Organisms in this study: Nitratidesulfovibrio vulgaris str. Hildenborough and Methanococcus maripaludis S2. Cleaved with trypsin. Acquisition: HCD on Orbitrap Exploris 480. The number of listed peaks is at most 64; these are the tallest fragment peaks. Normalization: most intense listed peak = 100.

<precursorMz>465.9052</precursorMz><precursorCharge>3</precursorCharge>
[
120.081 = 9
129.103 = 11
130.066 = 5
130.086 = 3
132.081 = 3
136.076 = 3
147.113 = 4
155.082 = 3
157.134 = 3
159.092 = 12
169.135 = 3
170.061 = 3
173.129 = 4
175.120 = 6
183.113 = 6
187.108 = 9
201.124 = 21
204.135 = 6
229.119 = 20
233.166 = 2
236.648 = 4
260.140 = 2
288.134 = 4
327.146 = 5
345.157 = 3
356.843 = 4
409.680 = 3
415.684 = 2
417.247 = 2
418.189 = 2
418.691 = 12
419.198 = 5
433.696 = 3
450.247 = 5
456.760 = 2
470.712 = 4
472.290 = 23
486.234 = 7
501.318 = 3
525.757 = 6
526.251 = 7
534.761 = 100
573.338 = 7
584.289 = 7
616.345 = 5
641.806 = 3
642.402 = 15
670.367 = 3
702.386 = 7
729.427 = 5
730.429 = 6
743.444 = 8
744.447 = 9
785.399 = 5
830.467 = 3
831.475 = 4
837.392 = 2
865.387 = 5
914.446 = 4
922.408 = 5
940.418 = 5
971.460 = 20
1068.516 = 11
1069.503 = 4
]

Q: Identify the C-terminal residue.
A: Lysine, i.e. K.

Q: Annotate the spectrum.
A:
y9²⁺: 534.761
a2: 201.124
y8: 971.460
b2: 229.119
y9: 1068.516
y1-H2O: 129.103
imm. F: 120.081
y2-NH3: 187.108
y10²⁺: 584.289
y9-NH3²⁺: 526.251
y8²⁺: 486.234
y9-H2O²⁺: 525.757
y2: 204.135
y6: 785.399
y9³⁺: 356.843
y1: 147.113
y7: 914.446
y5: 670.367
imm. Y: 136.076
int(PG): 155.082
y1-NH3: 130.086
y11²⁺: 641.806

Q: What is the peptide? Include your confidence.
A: LDVPGEDRFYGK (secure)